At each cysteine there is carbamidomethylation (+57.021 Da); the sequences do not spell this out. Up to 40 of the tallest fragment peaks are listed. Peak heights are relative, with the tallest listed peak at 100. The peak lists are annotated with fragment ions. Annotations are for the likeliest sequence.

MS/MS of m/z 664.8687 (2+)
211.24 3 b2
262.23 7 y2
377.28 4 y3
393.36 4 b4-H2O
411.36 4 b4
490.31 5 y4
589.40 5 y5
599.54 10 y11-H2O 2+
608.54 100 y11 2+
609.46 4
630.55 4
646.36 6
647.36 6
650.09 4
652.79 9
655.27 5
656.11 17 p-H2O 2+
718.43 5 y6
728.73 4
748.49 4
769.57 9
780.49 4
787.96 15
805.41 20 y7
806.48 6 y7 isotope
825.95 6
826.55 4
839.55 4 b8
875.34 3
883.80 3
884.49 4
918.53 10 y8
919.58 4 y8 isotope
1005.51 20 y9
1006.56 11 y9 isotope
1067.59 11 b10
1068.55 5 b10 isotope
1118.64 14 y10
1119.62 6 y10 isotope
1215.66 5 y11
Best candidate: IPLSLSEVLDDK
Assignment confidence: 0.99
Elemental formula: C59H101N13O21 | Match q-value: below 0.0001 | Order taken from the database: D11-K12

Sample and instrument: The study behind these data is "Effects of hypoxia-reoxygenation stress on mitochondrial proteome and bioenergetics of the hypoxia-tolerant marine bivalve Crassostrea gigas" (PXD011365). Sample origin: Magallana gigas. Sample details: material: gill mitochondria; extract: phosphoprotein-enriched mitochondrial proteins. Proteolytic enzyme: trypsin. Fragments were measured at unit resolution, so match them within 0.5 m/z.